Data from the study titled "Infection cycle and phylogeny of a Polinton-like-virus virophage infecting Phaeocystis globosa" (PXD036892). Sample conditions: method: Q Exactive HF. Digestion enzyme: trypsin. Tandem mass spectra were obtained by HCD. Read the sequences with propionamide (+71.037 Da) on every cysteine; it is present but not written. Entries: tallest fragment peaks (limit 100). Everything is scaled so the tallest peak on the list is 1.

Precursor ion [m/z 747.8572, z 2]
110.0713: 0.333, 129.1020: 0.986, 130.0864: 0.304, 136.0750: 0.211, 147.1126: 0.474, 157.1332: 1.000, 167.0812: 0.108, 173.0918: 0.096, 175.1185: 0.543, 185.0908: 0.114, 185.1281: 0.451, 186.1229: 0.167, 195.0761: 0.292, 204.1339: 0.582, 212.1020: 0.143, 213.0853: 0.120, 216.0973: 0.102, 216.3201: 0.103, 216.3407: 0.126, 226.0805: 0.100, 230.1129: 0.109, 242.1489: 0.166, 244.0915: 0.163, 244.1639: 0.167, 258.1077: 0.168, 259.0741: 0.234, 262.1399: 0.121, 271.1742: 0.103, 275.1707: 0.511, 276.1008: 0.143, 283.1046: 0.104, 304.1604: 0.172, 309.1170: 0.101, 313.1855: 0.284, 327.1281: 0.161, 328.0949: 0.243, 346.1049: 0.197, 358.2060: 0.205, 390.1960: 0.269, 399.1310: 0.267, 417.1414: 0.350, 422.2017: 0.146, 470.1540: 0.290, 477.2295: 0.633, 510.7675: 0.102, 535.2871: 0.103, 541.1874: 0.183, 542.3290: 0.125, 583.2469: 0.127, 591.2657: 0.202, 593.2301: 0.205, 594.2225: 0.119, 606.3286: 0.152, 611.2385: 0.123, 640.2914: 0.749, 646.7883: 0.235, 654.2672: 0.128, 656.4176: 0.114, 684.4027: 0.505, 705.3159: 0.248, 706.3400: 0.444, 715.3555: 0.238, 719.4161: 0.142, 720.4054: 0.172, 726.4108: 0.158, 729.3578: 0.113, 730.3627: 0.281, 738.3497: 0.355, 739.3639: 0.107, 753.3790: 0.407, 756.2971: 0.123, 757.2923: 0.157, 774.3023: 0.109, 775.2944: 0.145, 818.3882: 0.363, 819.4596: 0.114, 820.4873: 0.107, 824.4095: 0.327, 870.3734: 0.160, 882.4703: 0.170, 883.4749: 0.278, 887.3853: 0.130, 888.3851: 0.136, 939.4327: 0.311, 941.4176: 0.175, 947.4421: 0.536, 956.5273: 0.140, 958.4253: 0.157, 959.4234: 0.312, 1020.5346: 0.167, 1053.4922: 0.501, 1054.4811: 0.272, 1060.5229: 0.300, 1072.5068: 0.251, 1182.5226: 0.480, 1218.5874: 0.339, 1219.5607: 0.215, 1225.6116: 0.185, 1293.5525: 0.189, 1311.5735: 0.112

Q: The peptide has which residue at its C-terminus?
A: Lysine [K].

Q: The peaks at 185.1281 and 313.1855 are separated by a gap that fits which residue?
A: The observed gap, 128.0574, agrees with the residue mass of glutamine (Q), 128.0586.

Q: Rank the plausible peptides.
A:
* ALQENDALYSGADK, 0.99

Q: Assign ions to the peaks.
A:
* 147.1126 = y1
* 262.1399 = y2
* 390.1960 = y4
* 477.2295 = y5
* 640.2914 = y6
* 753.3790 = y7
* 824.4095 = y8
* 939.4327 = y9
* 1053.4922 = y10
* 1182.5226 = y11
* 185.1281 = b2
* 313.1855 = b3
* 129.1020 = y1-H2O
* 130.0864 = y1-NH3
* 583.2469 = y11-NH3++
* 1293.5525 = y12-NH3
* 646.7883 = y12-H2O++
* 654.2672 = b6-NH3
* 157.1332 = a2
* 216.0973 = internal-SGA
* 244.0915 = internal-GAD
* 136.0750 = immonium Y